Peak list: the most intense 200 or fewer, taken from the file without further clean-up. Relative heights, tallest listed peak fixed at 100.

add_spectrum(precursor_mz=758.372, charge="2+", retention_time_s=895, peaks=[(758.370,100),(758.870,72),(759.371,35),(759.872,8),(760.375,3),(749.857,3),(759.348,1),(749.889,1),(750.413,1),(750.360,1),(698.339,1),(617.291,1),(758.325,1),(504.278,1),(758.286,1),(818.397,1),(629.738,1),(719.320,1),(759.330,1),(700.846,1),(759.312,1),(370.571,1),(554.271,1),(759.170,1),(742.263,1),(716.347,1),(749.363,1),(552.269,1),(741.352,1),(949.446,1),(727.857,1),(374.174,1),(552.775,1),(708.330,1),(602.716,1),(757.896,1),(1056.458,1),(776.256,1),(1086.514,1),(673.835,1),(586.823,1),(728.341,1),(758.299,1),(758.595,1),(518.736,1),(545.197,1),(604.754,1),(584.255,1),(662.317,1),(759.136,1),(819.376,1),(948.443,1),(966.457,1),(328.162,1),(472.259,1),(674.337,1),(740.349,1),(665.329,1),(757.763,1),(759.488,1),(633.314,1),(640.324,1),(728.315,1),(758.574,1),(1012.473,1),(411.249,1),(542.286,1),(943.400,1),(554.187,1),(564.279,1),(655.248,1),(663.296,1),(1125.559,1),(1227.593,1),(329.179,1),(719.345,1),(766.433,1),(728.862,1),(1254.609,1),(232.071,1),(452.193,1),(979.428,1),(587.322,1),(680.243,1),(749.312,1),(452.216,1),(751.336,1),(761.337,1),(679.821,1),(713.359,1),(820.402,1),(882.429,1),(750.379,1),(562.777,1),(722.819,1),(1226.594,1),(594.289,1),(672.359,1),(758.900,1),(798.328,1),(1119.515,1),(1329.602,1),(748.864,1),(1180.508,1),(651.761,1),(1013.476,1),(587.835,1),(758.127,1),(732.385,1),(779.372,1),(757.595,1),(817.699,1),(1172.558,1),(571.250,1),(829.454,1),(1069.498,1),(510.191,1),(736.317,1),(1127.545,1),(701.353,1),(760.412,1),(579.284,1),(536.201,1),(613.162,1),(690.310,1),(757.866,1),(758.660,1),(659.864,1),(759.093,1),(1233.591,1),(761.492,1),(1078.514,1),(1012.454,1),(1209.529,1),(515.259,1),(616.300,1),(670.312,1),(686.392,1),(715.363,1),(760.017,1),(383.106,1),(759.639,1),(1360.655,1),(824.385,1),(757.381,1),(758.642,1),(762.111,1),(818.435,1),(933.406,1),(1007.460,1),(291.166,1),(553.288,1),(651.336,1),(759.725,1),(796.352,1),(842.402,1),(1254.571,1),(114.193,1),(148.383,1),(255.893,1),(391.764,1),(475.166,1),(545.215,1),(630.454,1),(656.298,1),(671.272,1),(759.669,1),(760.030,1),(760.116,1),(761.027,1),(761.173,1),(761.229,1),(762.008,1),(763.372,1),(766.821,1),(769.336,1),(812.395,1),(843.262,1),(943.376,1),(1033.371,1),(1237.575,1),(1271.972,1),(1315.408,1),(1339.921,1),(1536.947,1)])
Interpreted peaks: 374.174 (y(3)-17), 504.278 (y(4)), 552.269 (y(9)^2), 552.775 (y(9)^2 isotope), 554.271 (b(9)-18^2), 616.300 (y(5)-17), 633.314 (y(5)), 662.317 (b(11)-18^2), 698.339 (b(5)), 749.363 (p-18^2), 749.857 (p-17^2), 750.360 (p-17^2 isotope), 758.370 (p^2), 812.395 (b(6)), 818.397 (y(7)), 1012.473 (b(8)), 1013.476 (b(8) isotope), 1086.514 (y(9)-17), 1125.559 (b(9)), 1226.594 (a(10)), 1227.593 (a(10) isotope), 1237.575 (b(10)-17), 1254.609 (b(10))
Likeliest peptide: [Acetyl]-QLERENAELESR - likely, 80%; another sequence or form - long shot, 20%

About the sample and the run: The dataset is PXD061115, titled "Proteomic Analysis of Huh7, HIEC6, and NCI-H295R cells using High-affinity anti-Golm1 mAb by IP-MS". Sample origin: Homo sapiens. Sample details: strain: HIEC-6; treatment: control IgG pull-down; extract: immunoprecipitation. Cleaved with trypsin. Measurements were performed with Bruker Daltonics timsTOF series as the instrument.